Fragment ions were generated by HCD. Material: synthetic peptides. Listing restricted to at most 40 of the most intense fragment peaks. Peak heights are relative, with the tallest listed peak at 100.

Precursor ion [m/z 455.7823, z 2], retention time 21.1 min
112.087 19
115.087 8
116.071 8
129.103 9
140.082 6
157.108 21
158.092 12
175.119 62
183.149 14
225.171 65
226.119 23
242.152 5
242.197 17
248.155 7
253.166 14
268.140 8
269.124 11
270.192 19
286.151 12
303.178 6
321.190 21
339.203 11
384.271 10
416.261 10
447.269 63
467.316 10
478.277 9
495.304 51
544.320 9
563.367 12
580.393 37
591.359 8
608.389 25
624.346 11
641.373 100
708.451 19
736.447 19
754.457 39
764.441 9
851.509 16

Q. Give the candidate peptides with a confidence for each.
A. {"RLPQIQR": "almost certain, 99%"}

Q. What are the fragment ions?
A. y5 641.373, prec-NH3²⁺ 447.269, y1 175.119, b4 495.304, y6 754.457, a5 580.393, b5 608.389, PQ internal 226.119, y1-H2O 157.108, y5²⁺ 321.190, b6 736.447, b2 270.192, a6 708.451, immonium R-NH3 112.087, a2 242.197, b2-NH3 253.166, y2-NH3 286.151, y1-NH3 158.092, LPQ internal 339.203, y5-NH3 624.346, y3 416.261, y4 544.320, b4-NH3 478.277, b5-NH3 591.359, b4²⁺ 248.155, y2 303.178, QI internal 242.152

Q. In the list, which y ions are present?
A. y1, y2, y3, y4, y5 and y6.

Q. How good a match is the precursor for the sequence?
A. Expected m/z 455.7827; deviation -0.9 ppm.